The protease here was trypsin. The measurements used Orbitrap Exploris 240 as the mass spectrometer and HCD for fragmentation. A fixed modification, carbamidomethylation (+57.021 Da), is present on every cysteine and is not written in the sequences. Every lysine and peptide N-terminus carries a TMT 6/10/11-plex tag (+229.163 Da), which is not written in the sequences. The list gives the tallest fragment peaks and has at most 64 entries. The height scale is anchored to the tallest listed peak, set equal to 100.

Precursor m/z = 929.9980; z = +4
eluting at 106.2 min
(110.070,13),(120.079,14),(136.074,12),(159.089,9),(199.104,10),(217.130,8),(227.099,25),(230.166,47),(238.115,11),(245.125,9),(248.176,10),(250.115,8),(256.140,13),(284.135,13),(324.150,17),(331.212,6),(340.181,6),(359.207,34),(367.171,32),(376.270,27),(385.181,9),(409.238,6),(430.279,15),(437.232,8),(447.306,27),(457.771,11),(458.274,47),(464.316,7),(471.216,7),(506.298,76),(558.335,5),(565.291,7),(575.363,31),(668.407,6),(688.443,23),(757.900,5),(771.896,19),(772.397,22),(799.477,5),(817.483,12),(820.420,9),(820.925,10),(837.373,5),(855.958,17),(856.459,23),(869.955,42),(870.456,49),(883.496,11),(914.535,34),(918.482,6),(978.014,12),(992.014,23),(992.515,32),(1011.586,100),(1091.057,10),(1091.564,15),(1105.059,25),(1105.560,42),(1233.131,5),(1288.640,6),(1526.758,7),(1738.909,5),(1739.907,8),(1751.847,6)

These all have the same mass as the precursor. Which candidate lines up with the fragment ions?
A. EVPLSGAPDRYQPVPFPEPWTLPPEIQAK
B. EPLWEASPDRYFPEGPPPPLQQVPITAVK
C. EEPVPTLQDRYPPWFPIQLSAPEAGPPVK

EVPLSGAPDRYQPVPFPEPWTLPPEIQAK, candidate A.

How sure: 99%
Ions assigned:
y7 1011.586
y7++ 506.298
b14++ M+1 870.456
tag ion 230.166
b2 458.274
b18++ M+1 1105.560
b14++ 869.955
b1 359.207
y6 914.535
internal-PWT-H2O 367.171
b16++ M+1 992.515
y3 575.363
y2 447.306
y1 376.270
internal-PE 227.099
b18++ 1105.059
y4 688.443
b16++ 992.014
b12++ M+1 772.397
b12++ 771.896
internal-PEP 324.150
a2 430.279
imm(F) 120.079
internal-PW-CO 256.140
internal-PW 284.135
y5 817.483
imm(Y) 136.074
b7 883.496
y6++ 457.771
internal-PE-CO 199.104
b13++ M+1 820.925
imm(W) 159.089
internal-PF 245.125
b13++ 820.420
internal-PWT 385.181
b14 M+1 1739.907
internal-PF-CO 217.130
internal-LPPE 437.232
internal-PFPE 471.216
internal-PPEIQ 565.291
b4 668.407
internal-TLPP 409.238
a1 331.212
b15++ 918.482
b21-NH3++ 1288.640
internal-PEI 340.181
y3-NH3 558.335
b14 1738.909
y5-H2O 799.477